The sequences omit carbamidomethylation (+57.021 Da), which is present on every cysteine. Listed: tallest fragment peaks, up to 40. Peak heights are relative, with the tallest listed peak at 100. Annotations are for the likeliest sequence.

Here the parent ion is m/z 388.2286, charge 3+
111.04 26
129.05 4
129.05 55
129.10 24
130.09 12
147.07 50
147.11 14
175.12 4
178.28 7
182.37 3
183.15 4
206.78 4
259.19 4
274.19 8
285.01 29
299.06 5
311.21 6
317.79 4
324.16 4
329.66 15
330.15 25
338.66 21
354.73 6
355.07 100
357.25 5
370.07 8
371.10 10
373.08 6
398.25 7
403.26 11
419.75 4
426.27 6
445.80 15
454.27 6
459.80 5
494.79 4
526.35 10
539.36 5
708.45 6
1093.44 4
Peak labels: y_1-18 = 129.10, y_1-17 = 130.09, y_1 = 147.11, b_6-18^2 = 311.21, b_7-98^2 = 354.73, y_3 = 357.25, b_4 = 398.25, b_8-98^2 = 403.26, y_4-98 = 426.27, b_9-98^2 = 459.80, b_5 = 526.35, y_5-98 = 539.36, b_7-98 = 708.45
Potential peptides:
1. LRAGKLS(+79.97)PLK (prob. 99%)
PTMs: phosphorylation on S7; Molecular formula: C49H92N15O15P; Calculated monoisotopic mass: 1161.6635 Da; Intensity explained: 21%; Cleavages seen: 4 of 9; Measured neutral mass: 1161.664 Da

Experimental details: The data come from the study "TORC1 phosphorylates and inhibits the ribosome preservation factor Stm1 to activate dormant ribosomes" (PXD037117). Organisms in this study: Saccharomyces cerevisiae and Homo sapiens. Instrument = Orbitrap Fusion Lumos.